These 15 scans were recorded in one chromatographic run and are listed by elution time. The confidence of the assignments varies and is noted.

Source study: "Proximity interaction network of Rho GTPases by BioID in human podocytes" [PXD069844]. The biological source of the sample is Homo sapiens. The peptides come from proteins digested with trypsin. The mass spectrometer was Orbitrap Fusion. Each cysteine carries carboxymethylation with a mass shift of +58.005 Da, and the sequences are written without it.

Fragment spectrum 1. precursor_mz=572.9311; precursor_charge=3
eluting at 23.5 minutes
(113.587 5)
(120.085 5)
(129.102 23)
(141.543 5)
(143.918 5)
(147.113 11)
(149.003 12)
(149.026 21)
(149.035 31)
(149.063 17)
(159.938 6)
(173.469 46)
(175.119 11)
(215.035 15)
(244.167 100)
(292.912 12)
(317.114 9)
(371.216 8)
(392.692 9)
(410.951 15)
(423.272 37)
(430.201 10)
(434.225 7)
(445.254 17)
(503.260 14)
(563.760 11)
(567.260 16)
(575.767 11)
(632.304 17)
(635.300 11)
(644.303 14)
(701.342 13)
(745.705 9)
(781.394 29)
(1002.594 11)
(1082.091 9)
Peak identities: y1 +R = 175.119, y4 +QAE = 503.260, y5 +E = 632.304, y10^2 = 575.767, y11^2 +H = 644.303, b3 +DSN = 317.114, b4 +L = 430.201, b5 +H = 567.260, y11-H2O^2 = 635.300
Best candidate: DSNLHSSTDKEQAER
Match confidence: 0.90

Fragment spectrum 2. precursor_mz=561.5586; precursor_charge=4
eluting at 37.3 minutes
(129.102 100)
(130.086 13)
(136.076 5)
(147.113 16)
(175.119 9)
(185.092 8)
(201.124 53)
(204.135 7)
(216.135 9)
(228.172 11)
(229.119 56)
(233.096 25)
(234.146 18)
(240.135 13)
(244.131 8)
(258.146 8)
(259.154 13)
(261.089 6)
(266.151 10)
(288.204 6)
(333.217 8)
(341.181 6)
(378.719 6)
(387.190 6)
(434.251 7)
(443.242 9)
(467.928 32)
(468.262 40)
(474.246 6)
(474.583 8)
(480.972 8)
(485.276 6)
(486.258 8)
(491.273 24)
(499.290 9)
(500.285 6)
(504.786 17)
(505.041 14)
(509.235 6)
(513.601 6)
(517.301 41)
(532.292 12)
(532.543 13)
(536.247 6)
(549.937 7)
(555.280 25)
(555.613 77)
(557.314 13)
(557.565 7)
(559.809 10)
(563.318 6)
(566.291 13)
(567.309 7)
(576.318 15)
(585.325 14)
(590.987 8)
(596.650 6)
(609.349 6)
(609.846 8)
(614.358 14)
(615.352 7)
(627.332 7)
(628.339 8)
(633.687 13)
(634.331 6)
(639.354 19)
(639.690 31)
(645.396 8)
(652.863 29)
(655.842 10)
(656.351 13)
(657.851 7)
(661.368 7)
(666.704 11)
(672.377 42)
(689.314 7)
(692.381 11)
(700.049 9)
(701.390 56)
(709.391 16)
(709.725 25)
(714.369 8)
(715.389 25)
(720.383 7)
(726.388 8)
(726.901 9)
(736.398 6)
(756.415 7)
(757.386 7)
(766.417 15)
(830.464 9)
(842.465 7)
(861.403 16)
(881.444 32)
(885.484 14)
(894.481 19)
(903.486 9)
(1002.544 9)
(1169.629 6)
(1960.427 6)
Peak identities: y1 +K = 147.113, y2 +S = 234.146, y3 +V = 333.217, y5 +PS = 517.301, y5^2 = 259.154, y6 +K = 645.396, y8 +EE = 903.486, y10^2 +SK = 559.809, y11^2 +V = 609.349, y12^2 +S = 652.863, y13^2 +P = 701.390, y13^3 = 467.928, y16^2 +EEK = 894.481, y16^3 = 596.650, y17^3 +K = 639.354, y18^3 +V = 672.377, y19^3 +E = 715.389, b2 +VE = 229.119, b5 +VKE = 585.325, b6 +E = 714.369, b7 +K = 842.465, b10^2 +PSV = 563.318, b15^3 = 576.318, y1-H2O = 129.102, y1-NH3 = 130.086, y2-H2O = 216.135, y5-H2O = 499.290, y7-H2O = 756.415, y7-H2O^2 = 378.719, y8-H2O = 885.484, y8-H2O^2 = 443.242, y13-H2O^2 = 692.381, b5-H2O = 567.309, b13-H2O^2 = 726.388, b13-NH3^2 = 726.901, a2 = 201.124, precursor-NH3^4 = 557.314, int. PS = 185.092, int. VK = 228.172, int. KE-H2O = 240.135, int. KE = 258.146, int. KEE = 387.190, int. EVKE = 486.258, y13^3+i = 468.262, precursor-NH3^4+i = 557.565, y11^2+i = 609.846, y17^3+i = 639.690
Best candidate: VEVKEEKPSVSKEEKPSVSK
Match confidence: 0.99

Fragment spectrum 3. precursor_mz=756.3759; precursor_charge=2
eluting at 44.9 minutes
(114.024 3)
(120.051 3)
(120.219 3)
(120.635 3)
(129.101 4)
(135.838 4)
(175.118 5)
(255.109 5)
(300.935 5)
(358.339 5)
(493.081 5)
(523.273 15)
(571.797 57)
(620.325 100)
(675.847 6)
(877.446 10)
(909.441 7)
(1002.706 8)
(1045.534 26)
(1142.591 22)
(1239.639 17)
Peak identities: y1 +R = 175.118, y8 = 877.446, y10 +PA = 1045.534, y10^2 = 523.273, y11 +P = 1142.591, y11^2 = 571.797, y12 +P = 1239.639, y12^2 = 620.325, y13-NH3^2 = 675.847, b3-H2O = 255.109
Best candidate: GSQPPPAAESQSSLR
Match confidence: 0.90

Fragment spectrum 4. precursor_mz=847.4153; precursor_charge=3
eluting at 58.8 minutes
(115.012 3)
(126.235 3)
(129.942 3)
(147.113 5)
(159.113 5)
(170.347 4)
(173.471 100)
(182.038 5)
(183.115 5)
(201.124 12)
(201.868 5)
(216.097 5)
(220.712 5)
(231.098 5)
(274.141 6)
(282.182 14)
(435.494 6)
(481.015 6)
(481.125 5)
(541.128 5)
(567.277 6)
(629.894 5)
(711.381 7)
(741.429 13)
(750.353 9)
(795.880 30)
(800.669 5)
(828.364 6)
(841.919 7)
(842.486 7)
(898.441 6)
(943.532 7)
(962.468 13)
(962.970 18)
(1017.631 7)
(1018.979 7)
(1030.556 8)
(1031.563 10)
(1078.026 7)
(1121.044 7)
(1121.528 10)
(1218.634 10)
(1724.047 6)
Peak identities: y1 +K = 147.113, y7 = 741.429, y8 +T = 842.486, y9 +T = 943.532, y10 +S = 1030.556, y12 +ST = 1218.634, y18^2 = 898.441, y20^2 +GA = 962.468, y23^2 +STE = 1121.044, b2 +IS = 201.124, b2-H2O = 183.115, b3-H2O = 282.182, int. SVS = 274.141, y20^2+i = 962.970
Best candidate: ISVSTEGANTSSSTSTSTTGTSHLVK
Match confidence: 0.90

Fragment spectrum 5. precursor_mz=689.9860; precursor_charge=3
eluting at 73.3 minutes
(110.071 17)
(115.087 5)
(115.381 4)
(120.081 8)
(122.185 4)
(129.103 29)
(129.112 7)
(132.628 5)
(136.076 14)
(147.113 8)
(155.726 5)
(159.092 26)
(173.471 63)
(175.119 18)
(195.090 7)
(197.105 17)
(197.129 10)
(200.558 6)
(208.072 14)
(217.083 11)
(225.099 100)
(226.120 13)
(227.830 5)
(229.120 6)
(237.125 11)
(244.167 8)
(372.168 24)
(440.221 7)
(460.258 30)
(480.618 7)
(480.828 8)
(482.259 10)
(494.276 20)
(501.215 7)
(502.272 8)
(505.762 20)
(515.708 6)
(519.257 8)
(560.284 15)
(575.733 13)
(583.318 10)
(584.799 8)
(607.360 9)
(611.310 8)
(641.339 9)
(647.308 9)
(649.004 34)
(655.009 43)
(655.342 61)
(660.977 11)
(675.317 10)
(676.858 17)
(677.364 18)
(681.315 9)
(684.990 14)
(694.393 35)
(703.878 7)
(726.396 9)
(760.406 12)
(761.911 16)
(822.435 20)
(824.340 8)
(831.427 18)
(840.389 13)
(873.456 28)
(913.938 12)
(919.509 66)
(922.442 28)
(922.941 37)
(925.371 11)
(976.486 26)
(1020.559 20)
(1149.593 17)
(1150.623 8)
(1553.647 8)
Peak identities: y1 +R = 175.119, y4 +AFT = 494.276, y5 +L = 607.360, y6 +S = 694.393, y7 +Q = 822.435, y8 +P = 919.509, y8^2 = 460.258, y9 +T = 1020.559, y10 +E = 1149.593, y12^2 +EK = 703.878, y15^2 +FEC = 922.442, y16^3 +H = 660.977, b2 +SH = 225.099, b3 +F = 372.168, b4 +E = 501.215, y6-NH3 = 677.364, y9-NH3^2 = 502.272, y14-NH3^2 = 840.389, y15-NH3^2 = 913.938, b8-H2O^2 = 515.708, a2 = 197.105, imm. H = 110.071, imm. F = 120.081, y15^2+i = 922.941
Best candidate: SHFECEKETPQSLAFTR
Match confidence: 0.99

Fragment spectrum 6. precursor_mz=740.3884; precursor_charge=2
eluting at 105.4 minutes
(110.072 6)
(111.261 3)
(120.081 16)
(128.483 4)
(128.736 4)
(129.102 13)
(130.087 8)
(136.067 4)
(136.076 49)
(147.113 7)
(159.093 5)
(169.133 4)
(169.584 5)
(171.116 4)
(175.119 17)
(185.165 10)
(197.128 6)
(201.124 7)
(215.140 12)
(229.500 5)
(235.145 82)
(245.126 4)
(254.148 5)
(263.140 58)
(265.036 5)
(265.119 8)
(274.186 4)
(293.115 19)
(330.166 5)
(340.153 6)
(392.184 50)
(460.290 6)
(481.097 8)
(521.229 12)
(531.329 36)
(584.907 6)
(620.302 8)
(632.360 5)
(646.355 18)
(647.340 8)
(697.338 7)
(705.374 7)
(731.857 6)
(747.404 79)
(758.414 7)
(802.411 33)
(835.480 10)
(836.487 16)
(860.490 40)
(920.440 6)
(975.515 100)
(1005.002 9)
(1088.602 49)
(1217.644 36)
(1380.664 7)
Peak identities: y1 +R = 175.119, y2 +V = 274.186, y4 +SV = 460.290, y5 +A = 531.329, y6 +D = 646.355, y7 +T = 747.404, y8 +I = 860.490, y9 +D = 975.515, y10 +I = 1088.602, y11 +E = 1217.644, b2 +VY = 263.140, b3 +E = 392.184, b5 +ID = 620.302, a2 = 235.145, int. IT-H2O = 197.128, int. IT = 215.140, int. YE-CO = 265.119, int. YE = 293.115, int. DIT = 330.166, int. YEID = 521.229, imm. Y = 136.076
Best candidate: VYEIDITDASVVR
Match confidence: 0.99

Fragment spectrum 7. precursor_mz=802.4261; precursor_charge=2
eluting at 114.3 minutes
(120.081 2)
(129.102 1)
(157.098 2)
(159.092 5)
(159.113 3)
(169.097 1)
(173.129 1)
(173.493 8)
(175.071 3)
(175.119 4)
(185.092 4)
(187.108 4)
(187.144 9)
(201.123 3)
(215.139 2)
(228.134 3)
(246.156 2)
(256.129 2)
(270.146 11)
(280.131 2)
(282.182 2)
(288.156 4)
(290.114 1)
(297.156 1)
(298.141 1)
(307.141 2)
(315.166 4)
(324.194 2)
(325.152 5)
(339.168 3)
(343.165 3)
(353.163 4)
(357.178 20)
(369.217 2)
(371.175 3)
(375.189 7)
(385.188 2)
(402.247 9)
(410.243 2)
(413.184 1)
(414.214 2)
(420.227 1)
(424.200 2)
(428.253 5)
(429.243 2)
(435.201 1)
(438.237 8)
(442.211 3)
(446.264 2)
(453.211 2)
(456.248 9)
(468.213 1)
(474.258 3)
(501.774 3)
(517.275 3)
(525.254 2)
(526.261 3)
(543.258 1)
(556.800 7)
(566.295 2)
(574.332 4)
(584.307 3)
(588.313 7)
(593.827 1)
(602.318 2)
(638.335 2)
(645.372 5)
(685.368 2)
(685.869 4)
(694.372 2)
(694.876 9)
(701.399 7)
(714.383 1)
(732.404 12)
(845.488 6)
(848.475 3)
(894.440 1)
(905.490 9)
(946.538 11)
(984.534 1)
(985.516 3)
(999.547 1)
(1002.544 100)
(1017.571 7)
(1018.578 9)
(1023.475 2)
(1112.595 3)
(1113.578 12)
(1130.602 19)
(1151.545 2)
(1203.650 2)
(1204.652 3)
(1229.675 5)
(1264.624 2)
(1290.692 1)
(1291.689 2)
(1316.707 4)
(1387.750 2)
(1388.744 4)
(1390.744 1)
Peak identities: y1 +R = 175.119, y3 +LN = 402.247, y4 +D = 517.275, y5 +A = 588.313, y6 +L = 701.399, y7 +F = 848.475, y8 +G = 905.490, y9 +P = 1002.544, y9^2 = 501.774, y10 +Q = 1130.602, y11 +V = 1229.675, y12 +S = 1316.707, b2 +SS = 175.071, b3 +L = 288.156, b4 +S = 375.189, b5 +V = 474.258, b6 +Q = 602.318, y9-H2O = 984.534, y9-NH3 = 985.516, y10-H2O = 1112.595, y10-NH3 = 1113.578, y10-H2O^2 = 556.800, b3-H2O = 270.146, b4-H2O = 357.178, b5-H2O = 456.248, b6-H2O = 584.307, a5 = 446.264, int. SV-CO = 159.113, int. SV-H2O = 169.097, int. SL-CO = 173.129, int. SV = 187.108, int. SL = 201.123, int. VQ = 228.134, int. SVQ-H2O = 297.156, int. SVQ = 315.166, int. DLN = 343.165, int. LSVQ = 428.253, imm. F = 120.081
Best candidate: SSLSVQPGFLADLNR
Match confidence: 0.99

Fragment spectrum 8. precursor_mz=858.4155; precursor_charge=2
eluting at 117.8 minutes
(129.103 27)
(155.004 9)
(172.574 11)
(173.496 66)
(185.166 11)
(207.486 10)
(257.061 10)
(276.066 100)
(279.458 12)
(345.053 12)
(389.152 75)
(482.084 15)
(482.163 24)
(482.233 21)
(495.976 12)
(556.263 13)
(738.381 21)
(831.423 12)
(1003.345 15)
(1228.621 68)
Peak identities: y10 = 1228.621, b2 +CN = 276.066, b3 +L = 389.152, y1-H2O = 129.103, int. PTDEI = 556.263
Best candidate: CNLVPTDEITVYYK
Match confidence: 0.60
Could also be: something unlisted - 0.40

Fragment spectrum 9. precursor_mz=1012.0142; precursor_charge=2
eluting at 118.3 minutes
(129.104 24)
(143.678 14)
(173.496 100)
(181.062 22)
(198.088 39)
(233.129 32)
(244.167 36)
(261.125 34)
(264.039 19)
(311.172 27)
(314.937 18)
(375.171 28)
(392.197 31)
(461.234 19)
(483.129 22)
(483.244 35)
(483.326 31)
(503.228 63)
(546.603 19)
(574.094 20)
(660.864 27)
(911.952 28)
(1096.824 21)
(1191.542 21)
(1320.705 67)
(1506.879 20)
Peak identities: y2 +PK = 244.167, y12 = 1320.705, y16^2 = 911.952, b4 = 461.234, y1-H2O = 129.104
Best candidate: SLPYNQPGTCYTLVALPK
Match confidence: 0.60
Could also be: something unlisted - 0.40

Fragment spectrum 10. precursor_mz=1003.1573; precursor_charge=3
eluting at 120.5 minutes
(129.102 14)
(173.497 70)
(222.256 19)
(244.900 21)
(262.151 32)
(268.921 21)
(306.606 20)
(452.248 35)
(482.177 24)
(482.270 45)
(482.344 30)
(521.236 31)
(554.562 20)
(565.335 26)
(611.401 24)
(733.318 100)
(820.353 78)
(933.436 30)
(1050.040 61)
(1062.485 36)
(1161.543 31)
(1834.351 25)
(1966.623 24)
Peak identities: y2 +SR = 262.151, y5 +GSD = 521.236, y7 +PD = 733.318, y8 +S = 820.353, y9 +L = 933.436, y10 +E = 1062.485, y11 +V = 1161.543, y19^2 = 1050.040
Best candidate: ADGSGYGSTLPPEKLPYLVELSPDGSDSR
Match confidence: 0.90

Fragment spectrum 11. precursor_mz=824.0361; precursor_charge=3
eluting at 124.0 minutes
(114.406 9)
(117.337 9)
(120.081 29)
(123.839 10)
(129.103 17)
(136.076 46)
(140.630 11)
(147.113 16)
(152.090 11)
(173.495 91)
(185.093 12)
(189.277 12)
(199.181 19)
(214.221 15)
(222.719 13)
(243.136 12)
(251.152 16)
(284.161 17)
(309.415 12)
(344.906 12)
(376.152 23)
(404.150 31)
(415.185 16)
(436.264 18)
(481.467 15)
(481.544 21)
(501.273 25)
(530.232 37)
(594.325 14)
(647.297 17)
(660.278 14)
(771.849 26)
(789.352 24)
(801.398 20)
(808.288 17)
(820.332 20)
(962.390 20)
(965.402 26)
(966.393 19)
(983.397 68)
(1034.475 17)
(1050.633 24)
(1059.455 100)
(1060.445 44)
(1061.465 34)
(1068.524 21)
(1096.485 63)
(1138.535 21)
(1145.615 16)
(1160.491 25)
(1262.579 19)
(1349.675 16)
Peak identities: y1 +K = 147.113, y8 = 962.390, y9 +P = 1059.455, y9^2 = 530.232, y10 +T = 1160.491, b2 +LH = 251.152, b7 = 820.332, b8 +Y = 983.397, b9 +L = 1096.485, y1-H2O = 129.103, imm. F = 120.081, imm. Y = 136.076
Best candidate: LHFSCSSYLITTPCYSDAFAK
Match confidence: 0.90

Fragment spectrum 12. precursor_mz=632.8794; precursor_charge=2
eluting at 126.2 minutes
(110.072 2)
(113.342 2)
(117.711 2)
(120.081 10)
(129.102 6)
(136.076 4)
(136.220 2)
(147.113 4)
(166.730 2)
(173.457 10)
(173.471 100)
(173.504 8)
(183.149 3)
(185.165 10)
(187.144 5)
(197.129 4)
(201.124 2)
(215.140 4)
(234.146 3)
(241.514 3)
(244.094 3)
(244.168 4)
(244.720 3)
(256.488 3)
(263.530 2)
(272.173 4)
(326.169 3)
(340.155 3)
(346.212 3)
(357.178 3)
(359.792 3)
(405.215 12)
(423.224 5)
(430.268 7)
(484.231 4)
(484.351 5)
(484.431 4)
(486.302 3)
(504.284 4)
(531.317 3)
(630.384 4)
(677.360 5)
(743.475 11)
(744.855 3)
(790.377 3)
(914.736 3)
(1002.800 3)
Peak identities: y1 +K = 147.113, y2 +S = 234.146, y4 +PV = 430.268, y5 +T = 531.317, y6 +V = 630.384, y7 +I = 743.475, b4 = 423.224, y1-H2O = 129.102, b4-H2O = 405.215, b5-H2O = 504.284
Best candidate: [Gln->pyro-Glu]-QPLTVIVTPVSK
Match confidence: 0.99

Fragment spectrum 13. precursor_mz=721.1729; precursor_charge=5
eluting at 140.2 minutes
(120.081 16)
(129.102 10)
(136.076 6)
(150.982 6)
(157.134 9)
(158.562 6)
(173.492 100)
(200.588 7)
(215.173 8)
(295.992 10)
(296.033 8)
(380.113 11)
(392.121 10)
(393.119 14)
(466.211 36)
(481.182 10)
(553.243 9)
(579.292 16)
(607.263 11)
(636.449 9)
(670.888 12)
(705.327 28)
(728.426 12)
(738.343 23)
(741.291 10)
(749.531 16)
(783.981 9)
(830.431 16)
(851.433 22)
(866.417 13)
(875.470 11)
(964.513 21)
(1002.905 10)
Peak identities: y4 = 466.211, y5 +L = 579.292, y8 +GET = 866.417, b6 = 705.327, b12^2 = 670.888, b14^2 +LL = 783.981, int. PLKLIA = 636.449, imm. F = 120.081
Best candidate: M[Oxidation]KDNTVPLKLIALLANGEFHSGEQLGETLGM[Oxidation]SR
Match confidence: 0.60
Could also be: something unlisted - 0.40

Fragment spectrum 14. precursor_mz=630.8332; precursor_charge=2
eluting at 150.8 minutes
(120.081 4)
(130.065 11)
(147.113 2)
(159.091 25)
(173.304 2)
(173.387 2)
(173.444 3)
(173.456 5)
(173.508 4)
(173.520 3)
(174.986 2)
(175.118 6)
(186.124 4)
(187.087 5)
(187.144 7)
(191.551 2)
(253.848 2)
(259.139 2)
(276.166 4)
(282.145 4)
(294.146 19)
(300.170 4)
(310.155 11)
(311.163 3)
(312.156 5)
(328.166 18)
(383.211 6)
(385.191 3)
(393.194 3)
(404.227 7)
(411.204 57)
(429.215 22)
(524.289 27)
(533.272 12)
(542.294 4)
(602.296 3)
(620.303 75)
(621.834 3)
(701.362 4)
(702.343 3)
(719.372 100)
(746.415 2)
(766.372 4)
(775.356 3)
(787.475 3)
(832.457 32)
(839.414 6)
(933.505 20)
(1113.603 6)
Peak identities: y1 +K = 147.113, y6 = 719.372, y7 +L = 832.457, y8 +T = 933.505, b5 = 328.166, b6 +T = 429.215, b7 +L = 542.294, y6-H2O = 701.362, y6-NH3 = 702.343, b5-H2O = 310.155, b6-H2O = 411.204, b7-H2O = 524.289, precursor-H2O^2 = 621.834, imm. W = 159.091
Best candidate: AGAAGTLAEVSWK
Match confidence: 0.45
Could also be: AGAAGLTAEVSWK - 0.25; something unlisted - 0.30
These differ by one swap of neighbours.

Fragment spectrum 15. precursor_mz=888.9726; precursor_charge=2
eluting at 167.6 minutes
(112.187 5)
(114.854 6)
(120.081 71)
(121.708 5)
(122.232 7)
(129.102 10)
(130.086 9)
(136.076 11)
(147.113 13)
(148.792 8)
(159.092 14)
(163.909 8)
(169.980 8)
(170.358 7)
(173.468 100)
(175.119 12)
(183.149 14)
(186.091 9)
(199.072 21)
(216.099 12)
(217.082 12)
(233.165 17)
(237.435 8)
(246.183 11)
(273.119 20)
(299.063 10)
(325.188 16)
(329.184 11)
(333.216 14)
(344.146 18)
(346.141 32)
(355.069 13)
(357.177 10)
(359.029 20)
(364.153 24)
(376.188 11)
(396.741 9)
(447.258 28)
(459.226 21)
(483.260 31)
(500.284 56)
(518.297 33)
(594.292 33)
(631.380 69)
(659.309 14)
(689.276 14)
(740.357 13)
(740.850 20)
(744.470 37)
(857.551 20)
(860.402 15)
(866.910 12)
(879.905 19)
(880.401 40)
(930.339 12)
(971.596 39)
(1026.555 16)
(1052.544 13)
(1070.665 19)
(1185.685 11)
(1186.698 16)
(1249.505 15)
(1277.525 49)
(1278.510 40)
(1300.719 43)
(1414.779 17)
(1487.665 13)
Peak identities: y1 +K = 147.113, y2 +V = 246.183, y3 +S = 333.216, y4 +N = 447.258, y5 +A = 518.297, y6 +L = 631.380, y7 +I = 744.470, y8 +L = 857.551, y9 +N = 971.596, y10 +V = 1070.665, y11 +D = 1185.685, y12 +D = 1300.719, b2 +ES = 217.082, b3 +F = 364.153, y1-H2O = 129.102, y1-NH3 = 130.086, y5-H2O = 500.284, b2-H2O = 199.072, b3-H2O = 346.141, b4-H2O = 459.226, b6-H2O = 689.276, int. ANS = 273.119, int. LDD = 344.146, int. FLD = 376.188, imm. F = 120.081, y11+i = 1186.698
Best candidate: ESFLDDVNLILANSVK
Match confidence: 0.99